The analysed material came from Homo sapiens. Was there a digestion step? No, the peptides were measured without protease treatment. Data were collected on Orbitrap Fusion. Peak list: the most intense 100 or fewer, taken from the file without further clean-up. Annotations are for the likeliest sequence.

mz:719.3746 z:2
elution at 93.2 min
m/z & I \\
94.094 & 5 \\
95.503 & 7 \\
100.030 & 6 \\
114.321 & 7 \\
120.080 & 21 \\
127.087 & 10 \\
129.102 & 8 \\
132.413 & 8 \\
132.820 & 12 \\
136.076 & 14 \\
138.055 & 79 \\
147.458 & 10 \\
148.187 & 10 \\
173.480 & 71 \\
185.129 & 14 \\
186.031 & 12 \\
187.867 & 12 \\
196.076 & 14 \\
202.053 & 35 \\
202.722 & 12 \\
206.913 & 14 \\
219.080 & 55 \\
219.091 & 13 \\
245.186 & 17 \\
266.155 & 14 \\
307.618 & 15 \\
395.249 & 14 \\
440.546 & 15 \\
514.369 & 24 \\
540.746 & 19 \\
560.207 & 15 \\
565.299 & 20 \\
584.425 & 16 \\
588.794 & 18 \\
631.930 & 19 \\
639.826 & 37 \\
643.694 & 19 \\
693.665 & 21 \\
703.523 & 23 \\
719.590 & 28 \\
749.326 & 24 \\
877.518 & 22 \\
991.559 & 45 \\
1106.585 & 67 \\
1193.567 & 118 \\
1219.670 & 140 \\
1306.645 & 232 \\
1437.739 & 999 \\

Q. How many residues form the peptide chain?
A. 12 residues in total.

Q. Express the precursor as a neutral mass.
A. 1436.735 Da = 2 × (m/z − 1.00728).

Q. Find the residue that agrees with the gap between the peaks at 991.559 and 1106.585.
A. The residue mass of aspartate (D) is 115.027, which matches the gap of 115.026.

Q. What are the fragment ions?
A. y2+ (245.19), y4+ (514.37), y7+ (877.52), y8+ (991.56), y9+ (1106.59), y10+ (1219.67), b2+ (219.08), b9++ (540.75), b10+ (1193.57), b11+ (1306.65), p+ (1437.74), immonium F (120.08)

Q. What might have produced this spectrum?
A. AM(+15.99)LDNSFERLLL
How sure: 0.99